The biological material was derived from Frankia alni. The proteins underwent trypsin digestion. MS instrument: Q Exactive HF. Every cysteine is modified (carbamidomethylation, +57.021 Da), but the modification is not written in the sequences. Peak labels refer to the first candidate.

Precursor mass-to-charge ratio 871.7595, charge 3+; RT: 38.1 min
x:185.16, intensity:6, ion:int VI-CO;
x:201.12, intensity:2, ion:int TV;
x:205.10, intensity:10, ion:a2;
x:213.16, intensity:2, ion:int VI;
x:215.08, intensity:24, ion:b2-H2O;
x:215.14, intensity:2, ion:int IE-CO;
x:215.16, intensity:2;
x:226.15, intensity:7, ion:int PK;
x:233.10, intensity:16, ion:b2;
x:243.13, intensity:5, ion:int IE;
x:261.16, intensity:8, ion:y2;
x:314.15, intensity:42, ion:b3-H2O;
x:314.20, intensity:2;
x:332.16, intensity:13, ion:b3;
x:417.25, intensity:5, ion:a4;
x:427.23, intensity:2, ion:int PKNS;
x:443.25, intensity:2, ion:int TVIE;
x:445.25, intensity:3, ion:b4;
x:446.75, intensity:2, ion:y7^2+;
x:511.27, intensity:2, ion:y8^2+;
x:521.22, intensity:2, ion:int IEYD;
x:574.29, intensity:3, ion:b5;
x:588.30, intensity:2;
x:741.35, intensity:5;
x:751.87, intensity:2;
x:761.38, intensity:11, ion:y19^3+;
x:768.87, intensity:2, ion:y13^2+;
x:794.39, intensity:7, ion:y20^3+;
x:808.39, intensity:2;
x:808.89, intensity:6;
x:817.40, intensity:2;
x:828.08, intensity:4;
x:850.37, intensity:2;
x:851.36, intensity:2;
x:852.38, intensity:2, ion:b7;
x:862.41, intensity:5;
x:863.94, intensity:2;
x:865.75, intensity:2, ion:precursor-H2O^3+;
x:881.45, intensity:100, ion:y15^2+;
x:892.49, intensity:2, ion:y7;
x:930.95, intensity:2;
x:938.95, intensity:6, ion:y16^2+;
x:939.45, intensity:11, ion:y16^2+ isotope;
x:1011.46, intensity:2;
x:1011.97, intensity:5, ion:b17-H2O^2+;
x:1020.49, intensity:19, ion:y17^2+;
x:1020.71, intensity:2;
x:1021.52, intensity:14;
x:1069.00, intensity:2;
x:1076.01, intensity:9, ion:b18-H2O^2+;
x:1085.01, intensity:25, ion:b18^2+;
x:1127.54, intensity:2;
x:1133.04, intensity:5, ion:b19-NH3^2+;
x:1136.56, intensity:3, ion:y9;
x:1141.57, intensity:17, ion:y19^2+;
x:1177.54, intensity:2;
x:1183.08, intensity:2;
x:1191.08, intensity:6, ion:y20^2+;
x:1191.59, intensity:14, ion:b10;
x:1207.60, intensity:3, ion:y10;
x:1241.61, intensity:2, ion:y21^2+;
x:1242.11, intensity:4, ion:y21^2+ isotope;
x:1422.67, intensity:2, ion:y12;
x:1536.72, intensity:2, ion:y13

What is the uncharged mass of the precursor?
2612.257 Da, i.e. (m/z − 1.00728) × 3.

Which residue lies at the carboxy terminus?
Lysine [K].

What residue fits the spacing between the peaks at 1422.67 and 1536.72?
The residue matching the gap of 114.05 is asparagine (N), residue mass 114.04.

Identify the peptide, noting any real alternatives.
* MTVIEYDPKNSQADEYRQLANK, 99%